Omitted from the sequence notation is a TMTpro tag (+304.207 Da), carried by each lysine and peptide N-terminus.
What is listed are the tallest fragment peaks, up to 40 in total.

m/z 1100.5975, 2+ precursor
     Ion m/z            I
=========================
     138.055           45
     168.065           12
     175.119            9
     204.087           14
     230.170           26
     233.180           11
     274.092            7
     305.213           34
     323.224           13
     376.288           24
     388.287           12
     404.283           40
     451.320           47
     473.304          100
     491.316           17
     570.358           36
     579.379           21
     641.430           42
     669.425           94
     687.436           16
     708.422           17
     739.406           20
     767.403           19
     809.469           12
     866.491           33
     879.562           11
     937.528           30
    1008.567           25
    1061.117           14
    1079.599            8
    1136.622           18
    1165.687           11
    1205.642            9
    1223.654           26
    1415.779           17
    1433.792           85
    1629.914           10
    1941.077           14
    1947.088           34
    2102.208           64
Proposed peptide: VS(ph)PVPLSGAAAGTEQK
Confidence: firm, 99%
Formula: C81[13C]14H161N20[15N]4O32P | Calculated monoisotopic mass: 2199.1797 Da | Error: +0.3 ppm | Explained intensity: 68% | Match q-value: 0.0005 | Source protein: Zinc finger protein 462 (ZNF462, Q96JM2) | Location: 2171-2186 | Taxon: Homo sapiens | Precursor neutral mass: 2199.180 Da | Stretches of unproven order: P3-V4, P5-L6
Annotation: 305.21 is intact tag, 376.29 is a1, 404.28 is b1, 451.32 is y1, 473.30 is b2-H3PO4, 570.36 is b3-H3PO4, 579.38 is y2, 669.43 is b4-H3PO4, 708.42 is y3, 739.41 is a4, 767.40 is b4, 809.47 is y4, 866.49 is y5, 879.56 is b6-H3PO4, 937.53 is y6, 1008.57 is y7, 1079.60 is y8, 1136.62 is y9, 1165.69 is b10-H3PO4, 1205.64 is y10-H2O, 1223.65 is y10, 1415.78 is y12-H2O, 1433.79 is y12, 1629.91 is y14

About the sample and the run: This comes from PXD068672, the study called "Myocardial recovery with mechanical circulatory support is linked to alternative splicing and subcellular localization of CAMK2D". Material from Homo sapiens was analysed. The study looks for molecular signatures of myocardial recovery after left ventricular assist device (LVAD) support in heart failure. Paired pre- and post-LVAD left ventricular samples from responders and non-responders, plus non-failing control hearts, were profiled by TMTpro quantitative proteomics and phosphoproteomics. Sample conditions: material: left ventricular myocardium. Digestion protease: trypsin. These spectra were measured on Q Exactive HF-X. Where isotope peaks gave a fragment's charge, it was converted to its singly charged m/z.